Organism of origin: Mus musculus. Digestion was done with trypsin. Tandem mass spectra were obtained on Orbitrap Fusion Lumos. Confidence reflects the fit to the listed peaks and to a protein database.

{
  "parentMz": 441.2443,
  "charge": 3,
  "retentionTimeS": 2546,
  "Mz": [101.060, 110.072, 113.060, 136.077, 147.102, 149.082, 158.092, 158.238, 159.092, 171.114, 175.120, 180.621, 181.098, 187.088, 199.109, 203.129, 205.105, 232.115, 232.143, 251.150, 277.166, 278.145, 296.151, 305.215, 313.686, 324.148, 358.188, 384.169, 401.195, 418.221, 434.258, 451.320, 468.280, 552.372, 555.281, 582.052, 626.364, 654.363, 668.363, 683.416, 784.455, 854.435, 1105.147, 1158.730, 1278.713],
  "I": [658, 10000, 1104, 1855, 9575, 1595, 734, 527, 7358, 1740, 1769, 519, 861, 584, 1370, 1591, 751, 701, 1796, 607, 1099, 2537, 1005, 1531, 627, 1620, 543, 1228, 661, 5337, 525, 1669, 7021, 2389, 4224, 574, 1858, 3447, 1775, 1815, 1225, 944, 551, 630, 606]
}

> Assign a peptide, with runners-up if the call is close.
(+304.21)-YWLHWGR
Match confidence: high, 99%

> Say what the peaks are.
110.07,H immonium
159.09,W immonium
468.28,b1
418.22,y3
555.28,y4
654.36,b2
278.15,y4^2+
626.36,a2
136.08,Y immonium
232.14,y2
668.36,y5
175.12,y1
324.15,internal-HW
305.22,whole tag
296.15,internal-HW-CO
854.44,y6
158.09,y1-NH3
401.20,y3-NH3
251.15,internal-LH